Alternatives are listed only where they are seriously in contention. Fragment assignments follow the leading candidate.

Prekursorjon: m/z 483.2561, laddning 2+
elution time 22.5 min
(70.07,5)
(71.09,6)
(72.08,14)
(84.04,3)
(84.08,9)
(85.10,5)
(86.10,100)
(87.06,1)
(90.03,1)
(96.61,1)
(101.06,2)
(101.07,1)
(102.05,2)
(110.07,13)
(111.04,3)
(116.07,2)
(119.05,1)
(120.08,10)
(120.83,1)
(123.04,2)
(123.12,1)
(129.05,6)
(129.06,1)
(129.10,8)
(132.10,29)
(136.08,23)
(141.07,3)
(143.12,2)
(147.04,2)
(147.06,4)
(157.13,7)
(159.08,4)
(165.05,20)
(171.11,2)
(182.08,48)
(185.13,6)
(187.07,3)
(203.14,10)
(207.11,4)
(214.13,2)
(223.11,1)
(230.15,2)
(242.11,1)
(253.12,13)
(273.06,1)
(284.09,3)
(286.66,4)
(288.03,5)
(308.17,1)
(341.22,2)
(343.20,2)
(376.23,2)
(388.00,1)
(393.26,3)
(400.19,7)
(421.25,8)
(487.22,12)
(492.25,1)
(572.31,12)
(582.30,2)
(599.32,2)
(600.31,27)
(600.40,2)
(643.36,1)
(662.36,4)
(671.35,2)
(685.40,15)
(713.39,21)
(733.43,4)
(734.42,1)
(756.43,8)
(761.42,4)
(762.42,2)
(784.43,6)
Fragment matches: y1 +Y (182.08), y2 +A (253.12), b2 +GR (214.13), b4 +AD (400.19), b5 +S (487.22), b6 +I (600.31), b7 +L (713.39), b8 +A (784.43), b6-H2O (582.30), a6 (572.31), a7 (685.40), a8 (756.43), internal LA-CO (157.13), internal AD-CO (159.08), internal LA (185.13), internal AD (187.07), imm(L/I) (86.10), imm(Y) (136.08)
Interpretation: GRADSILAY
Estimated confidence: fairly high, 90%
Also possible: GTGRDLIAY [very low, 10%]
Mods: none
Precursor mass error: -0.2 ppm
Cleavages seen: 6 of 8
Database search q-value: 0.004
Protein match: B-cell CLL/lymphoma 9-like protein (BCL9L, Q86UU0)
Location: 258-266
Measured neutral mass: 964.498 Da
Residues the ladder does not order: G1-R2, A3-D4

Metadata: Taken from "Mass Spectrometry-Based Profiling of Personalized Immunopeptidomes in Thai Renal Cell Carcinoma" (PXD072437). The sample originates from Homo sapiens. The experiment did not involve protease digestion of the sample. Instrument = Q Exactive HF.